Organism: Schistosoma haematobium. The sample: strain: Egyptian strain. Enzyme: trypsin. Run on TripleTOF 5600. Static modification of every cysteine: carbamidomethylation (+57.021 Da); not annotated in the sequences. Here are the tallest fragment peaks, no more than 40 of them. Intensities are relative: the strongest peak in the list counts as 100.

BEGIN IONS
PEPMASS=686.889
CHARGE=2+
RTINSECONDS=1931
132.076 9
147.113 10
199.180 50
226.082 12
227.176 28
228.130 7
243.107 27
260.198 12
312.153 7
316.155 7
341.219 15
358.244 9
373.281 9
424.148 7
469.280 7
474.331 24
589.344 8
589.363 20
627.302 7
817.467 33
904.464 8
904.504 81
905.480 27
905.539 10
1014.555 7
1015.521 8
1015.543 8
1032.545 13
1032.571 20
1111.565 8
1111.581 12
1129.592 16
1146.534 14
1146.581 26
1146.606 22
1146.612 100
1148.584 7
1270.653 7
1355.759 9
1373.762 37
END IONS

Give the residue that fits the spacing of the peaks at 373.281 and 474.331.
The spacing of 101.050 matches threonine (T), whose residue mass is 101.048.

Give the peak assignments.
y1 +K (147.113), y2 +I (260.198), y3 +L (373.281), y4 +T (474.331), y5 +D (589.363), y7 +EV (817.467), y8 +S (904.504), y9 +Q (1032.545), y10 +N (1146.606), b2 +LI (227.176), b3 +N (341.219), b4 +Q (469.280), y9-H2O (1014.555), y9-NH3 (1015.521), y10-NH3 (1129.592), a2 (199.180), internal NQ (243.107)

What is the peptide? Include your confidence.
LINQSEVDTLIK (99%)

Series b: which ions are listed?
b2, b3 and b4.

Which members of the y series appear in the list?
y1, y2, y3, y4, y5, y7, y8, y9 and y10.